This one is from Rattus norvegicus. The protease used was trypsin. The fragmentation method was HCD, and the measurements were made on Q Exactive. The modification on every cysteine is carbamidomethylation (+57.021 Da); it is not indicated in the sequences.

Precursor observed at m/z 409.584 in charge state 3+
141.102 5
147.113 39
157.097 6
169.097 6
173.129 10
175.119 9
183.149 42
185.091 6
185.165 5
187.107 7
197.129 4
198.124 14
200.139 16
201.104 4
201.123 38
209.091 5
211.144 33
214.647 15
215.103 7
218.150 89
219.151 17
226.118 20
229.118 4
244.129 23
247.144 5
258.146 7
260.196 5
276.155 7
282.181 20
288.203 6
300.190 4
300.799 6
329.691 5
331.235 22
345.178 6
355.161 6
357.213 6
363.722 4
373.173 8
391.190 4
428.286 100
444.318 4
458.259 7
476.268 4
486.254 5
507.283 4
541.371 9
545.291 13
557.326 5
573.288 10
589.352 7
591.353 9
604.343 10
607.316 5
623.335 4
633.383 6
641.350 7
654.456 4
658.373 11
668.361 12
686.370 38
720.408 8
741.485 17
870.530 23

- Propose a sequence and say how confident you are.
  IN[+0.9840]KESLLPIAK
Assignment confidence: almost certain, 98%

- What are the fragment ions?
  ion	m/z
y1+	147.113
y2+	218.150
y3+	331.235
y4+	428.286
y4++	214.647
y5+	541.371
y6+	654.456
y7+	741.485
y8+	870.530
y10++	557.326
b2+	229.118
b3+	357.213
b4+	486.254
b5+	573.288
b6+	686.370
y2-H2O+	200.139
b6-H2O+	668.361
a2+	201.123
a4+	458.259
a5+	545.291
a6+	658.373
int(LP-CO)	183.149
int(LP)	211.144
int(N[+0.9840]K)	244.129
int(KE)	258.146
int(PIA)	282.181
int(KES)	345.178
int(N[+0.9840]KE-H2O)	355.161
int(N[+0.9840]KE)	373.173
y2+ M+1	219.151

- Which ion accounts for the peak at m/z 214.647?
  The signal at m/z 214.647 is annotated y4++: the last 4 residues (PIAK), charge 2+.